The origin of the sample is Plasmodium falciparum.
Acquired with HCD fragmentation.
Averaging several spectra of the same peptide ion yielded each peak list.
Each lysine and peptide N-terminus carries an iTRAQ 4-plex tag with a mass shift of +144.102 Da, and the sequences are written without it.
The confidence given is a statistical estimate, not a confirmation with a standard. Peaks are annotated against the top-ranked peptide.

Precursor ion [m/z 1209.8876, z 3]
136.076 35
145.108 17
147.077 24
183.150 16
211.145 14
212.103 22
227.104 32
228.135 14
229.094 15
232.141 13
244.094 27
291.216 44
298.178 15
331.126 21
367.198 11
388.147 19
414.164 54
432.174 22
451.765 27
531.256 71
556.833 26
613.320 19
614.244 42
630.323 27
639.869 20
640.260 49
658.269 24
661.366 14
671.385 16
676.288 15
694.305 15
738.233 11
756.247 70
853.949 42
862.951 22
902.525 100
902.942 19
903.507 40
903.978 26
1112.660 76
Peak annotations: 145.108 cleaved tag, 147.077 y1, 183.150 internal-PL-CO, 211.145 internal-PL, 212.103 internal-NP, 227.104 internal-PE, 232.141 b1, 244.094 y2-H2O, 298.178 internal-PLS, 331.126 y3-H3PO4, 432.174 y4-H3PO4, 451.765 b6^2, 531.256 b4, 556.833 b8^2, 613.320 internal-PLSSVE, 630.323 b5, 639.869 b10-H3PO4^2, 658.269 y6-H3PO4, 671.385 internal-PSDVK, 738.233 y6-H2O, 756.247 y6, 853.949 b14-H3PO4^2, 902.525 b6, 902.942 b14^2, 1112.660 b8
Candidate: SPSDVKPLPS(+79.97)PDTDVPLSSVEIENPETS(+79.97)DQ, probability 75%; or SPSDVKPLPS(+79.97)PDTDVPLSSVEIENPET(+79.97)SDQ, probability 10%; or none of these, probability 15%